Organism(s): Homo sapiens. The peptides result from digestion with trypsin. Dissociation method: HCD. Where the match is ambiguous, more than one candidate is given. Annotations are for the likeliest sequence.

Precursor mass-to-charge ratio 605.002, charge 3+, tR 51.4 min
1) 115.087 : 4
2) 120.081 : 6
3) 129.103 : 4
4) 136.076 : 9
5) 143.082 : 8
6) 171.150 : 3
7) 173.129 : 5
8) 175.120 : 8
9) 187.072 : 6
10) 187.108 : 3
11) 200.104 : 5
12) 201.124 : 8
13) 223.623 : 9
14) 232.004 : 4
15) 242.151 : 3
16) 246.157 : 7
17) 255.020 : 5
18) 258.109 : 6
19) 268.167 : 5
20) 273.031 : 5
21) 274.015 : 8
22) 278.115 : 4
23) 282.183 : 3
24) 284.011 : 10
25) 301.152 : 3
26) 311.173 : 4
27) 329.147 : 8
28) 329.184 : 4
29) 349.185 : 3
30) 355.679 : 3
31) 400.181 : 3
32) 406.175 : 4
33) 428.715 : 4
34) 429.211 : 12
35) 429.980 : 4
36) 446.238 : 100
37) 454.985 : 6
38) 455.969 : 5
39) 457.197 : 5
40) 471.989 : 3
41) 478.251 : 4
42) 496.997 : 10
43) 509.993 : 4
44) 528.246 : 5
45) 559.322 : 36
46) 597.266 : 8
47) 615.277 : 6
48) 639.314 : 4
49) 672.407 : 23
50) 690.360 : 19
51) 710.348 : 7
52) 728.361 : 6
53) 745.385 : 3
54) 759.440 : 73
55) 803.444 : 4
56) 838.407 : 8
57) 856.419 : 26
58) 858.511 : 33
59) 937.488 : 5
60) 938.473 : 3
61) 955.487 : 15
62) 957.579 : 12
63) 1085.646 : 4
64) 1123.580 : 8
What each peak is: 115.09 a2, 143.08 b2, 173.13 int SL-CO, 175.12 y1, 187.07 int GE, 187.11 int VS, 200.10 b3, 201.12 int SL, 223.62 y4²⁺, 242.15 int LQ, 258.11 int AGE, 301.15 a4, 311.17 int SLQ-H2O, 329.15 b4, 329.18 int SLQ, 349.19 y3, 400.18 b5, 429.21 y4-NH3, 446.24 y4, 528.25 b7, 559.32 y5, 597.27 b8-H2O, 615.28 b8, 672.41 y6, 710.35 b9-H2O, 728.36 b9, 759.44 y7, 838.41 b10-H2O, 856.42 b10, 858.51 y8, 955.49 b11, 957.58 y9, 1085.65 y10, 1123.58 b13-H2O
Matches: {"AAGEAGASLQVVSLLPSSR": "99%"}
Monoisotopic mass: 1811.9741 Da; Backbone bonds with an ion: 15 of 18; Taxon: Homo sapiens; Order not fixed by the main ion series: G6-A7